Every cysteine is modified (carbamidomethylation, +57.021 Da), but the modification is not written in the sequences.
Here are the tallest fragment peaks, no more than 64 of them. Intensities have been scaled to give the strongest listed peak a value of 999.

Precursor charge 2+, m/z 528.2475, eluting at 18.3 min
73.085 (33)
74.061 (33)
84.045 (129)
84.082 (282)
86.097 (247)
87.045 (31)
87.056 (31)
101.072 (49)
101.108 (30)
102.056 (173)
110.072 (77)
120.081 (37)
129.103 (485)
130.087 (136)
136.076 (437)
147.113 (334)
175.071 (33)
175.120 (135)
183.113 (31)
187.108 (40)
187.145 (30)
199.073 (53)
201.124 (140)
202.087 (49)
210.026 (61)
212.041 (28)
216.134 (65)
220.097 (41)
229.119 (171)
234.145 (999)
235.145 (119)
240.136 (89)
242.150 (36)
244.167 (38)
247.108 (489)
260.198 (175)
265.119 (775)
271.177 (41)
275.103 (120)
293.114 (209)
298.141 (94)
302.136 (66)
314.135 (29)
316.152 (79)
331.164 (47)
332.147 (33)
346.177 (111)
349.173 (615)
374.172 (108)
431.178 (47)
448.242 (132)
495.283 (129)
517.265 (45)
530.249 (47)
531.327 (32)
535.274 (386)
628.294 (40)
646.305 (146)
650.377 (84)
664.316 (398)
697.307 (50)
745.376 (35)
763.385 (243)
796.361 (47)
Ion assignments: 84.045 -> immonium E-H2O | 84.082 -> immonium K-NH3 | 101.108 -> immonium K | 102.056 -> a1 | 129.103 -> y1-H2O | 130.087 -> y1-NH3 | 136.076 -> immonium Y | 147.113 -> y1 | 187.108 -> int SV | 201.124 -> int VE-CO | 216.134 -> y2-H2O | 229.119 -> int VE | 234.145 -> y2 | 265.119 -> a2 | 275.103 -> b2-H2O | 293.114 -> b2 | 298.141 -> int VES-H2O | 302.136 -> int SVN[Deamidated] | 316.152 -> int VES | 331.164 -> y3-H2O | 332.147 -> y3-NH3 | 349.173 -> y3 | 374.172 -> b3-H2O | 431.178 -> int ESVN[Deamidated] | 448.242 -> y4 | 517.265 -> y5-H2O | 535.274 -> y5 | 646.305 -> y6-H2O | 664.316 -> y6 | 745.376 -> y7-H2O | 763.385 -> y7
Candidate: EYVESVN[Deamidated]SK
ID confidence: very strong
Modified residues: deamidation on N7 | Molecular formula: C45H70N10O19 | Backbone bonds with an ion: 7 of 8 | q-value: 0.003 | Precursor neutral mass: 1054.480 Da | Stretches of unproven order: E1-Y2

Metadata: Sample: Fusarium graminearum. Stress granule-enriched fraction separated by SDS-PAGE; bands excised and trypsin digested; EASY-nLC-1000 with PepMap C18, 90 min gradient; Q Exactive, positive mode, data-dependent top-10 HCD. Digestion enzyme: trypsin. The data come from Q Exactive.